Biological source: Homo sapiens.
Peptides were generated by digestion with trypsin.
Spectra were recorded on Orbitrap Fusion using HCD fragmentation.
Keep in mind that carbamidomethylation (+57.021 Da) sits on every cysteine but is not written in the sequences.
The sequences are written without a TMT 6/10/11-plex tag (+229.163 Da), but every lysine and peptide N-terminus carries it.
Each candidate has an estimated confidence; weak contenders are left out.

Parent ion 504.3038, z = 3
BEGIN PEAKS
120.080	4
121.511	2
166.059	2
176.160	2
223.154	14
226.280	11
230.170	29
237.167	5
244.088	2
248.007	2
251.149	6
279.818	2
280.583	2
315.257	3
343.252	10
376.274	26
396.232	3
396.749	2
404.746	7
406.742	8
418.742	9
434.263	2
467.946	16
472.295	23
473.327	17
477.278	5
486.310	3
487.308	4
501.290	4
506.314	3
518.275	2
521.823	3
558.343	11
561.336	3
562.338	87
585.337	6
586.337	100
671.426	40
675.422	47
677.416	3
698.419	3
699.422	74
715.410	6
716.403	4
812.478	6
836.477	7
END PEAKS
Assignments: 223.15: int(IH-CO) | 230.17: whole tag | 251.15: int(IH) | 315.26: a1 | 343.25: b1 | 376.27: y1 | 406.74: y5++ | 418.74: b5++ | 472.30: b2 | 487.31: y2-H2O | 558.34: a3 | 562.34: y3 | 586.34: b3 | 671.43: a4 | 675.42: y4 | 699.42: b4 | 812.48: y5 | 836.48: b5
Best hit: IENIHIGEK
Confidence in the match: 0.99
Formula: C62[13C]8H117N15[15N]2O19
Precursor mass error: -1.7 ppm
Share of listed intensity explained: 80%
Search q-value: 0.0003
Taxon: Homo sapiens
Neutral mass: 1509.890 Da